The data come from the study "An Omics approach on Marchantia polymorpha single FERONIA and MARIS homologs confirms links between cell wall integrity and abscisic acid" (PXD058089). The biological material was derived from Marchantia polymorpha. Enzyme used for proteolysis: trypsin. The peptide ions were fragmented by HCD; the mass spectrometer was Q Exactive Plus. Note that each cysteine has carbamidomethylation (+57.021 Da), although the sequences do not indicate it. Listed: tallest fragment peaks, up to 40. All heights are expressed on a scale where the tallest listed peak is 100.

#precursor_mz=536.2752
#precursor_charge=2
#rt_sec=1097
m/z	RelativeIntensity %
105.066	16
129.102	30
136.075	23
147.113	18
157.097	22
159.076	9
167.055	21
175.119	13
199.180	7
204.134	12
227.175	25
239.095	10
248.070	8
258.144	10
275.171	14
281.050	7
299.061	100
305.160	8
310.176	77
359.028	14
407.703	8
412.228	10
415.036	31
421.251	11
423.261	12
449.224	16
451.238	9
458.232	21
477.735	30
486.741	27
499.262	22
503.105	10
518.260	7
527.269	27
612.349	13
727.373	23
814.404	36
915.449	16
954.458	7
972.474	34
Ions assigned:
* 147.113 = y1
* 204.134 = y2
* 275.171 = y3
* 412.228 = y4
* 499.262 = y5
* 612.349 = y6
* 727.373 = y7
* 814.404 = y8
* 407.703 = y8^2
* 915.449 = y9
* 458.232 = y9^2
* 972.474 = y10
* 486.741 = y10^2
* 157.097 = b2
* 258.144 = b3
* 449.224 = y9-H2O^2
* 954.458 = y10-H2O
* 477.735 = y10-H2O^2
* 129.102 = a2
* 527.269 = prec-H2O^2
* 159.076 = GT internal
ID: VGTSDISHAGK
Conf.: 0.99
Calculated monoisotopic mass: 1070.5356 Da | Error: +0.2 ppm | Backbone bonds with an ion: 10 of 10 | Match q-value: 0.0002 | Protein's organism: Marchantia polymorpha | Neutral mass: 1070.536 Da